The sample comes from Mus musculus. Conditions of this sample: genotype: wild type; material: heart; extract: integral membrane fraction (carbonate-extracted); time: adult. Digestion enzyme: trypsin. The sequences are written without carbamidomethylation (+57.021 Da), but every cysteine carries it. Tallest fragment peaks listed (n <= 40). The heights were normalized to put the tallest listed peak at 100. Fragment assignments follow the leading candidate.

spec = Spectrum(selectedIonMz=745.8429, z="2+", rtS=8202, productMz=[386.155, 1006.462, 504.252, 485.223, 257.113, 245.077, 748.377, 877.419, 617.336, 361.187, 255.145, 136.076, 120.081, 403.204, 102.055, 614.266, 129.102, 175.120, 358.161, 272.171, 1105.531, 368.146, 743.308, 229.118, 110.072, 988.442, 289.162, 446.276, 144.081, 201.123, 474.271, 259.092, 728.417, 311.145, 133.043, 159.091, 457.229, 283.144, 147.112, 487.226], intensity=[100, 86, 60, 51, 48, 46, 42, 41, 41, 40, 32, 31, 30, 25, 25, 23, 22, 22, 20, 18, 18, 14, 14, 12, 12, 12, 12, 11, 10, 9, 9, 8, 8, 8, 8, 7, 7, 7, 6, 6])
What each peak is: 175.120 = y1+ +R; 289.162 = y2+ +N; 403.204 = y3+ +N; 504.252 = y4+ +T; 617.336 = y5+ +L; 748.377 = y6+ +M; 877.419 = y7+ +E; 1006.462 = y8+ +E; 1105.531 = y9+ +V; 257.113 = b2+ +[+27.9949]-ID; 386.155 = b3+ +E; 485.223 = b4+ +V; 614.266 = b5+ +E; 743.308 = b6+ +E; 487.226 = y4-NH3+; 988.442 = y8-H2O+; 368.146 = b3-H2O+; 229.118 = a2+; 358.161 = a3+; 457.229 = a4+; 245.077 = DE internal; 259.092 = EE internal; 102.055 = imm E
Putative peptide: [+27.9949]-IDEVEEMLTNNR
Chance of being right: 0.90
Close rivals: none in contention
Mods: formylation on the N-terminus; Error: -0.4 ppm; Matched intensity: 73%; Backbone bonds with an ion: 10 of 11; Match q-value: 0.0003; Source protein: NADH dehydrogenase [ubiquinone] iron-sulfur protein 2, mitochondrial (Ndufs2, Q91WD5); Protein positions: 255-266; Precursor neutral mass: 1489.671 Da; Residues whose order the peaks leave open: I1-D2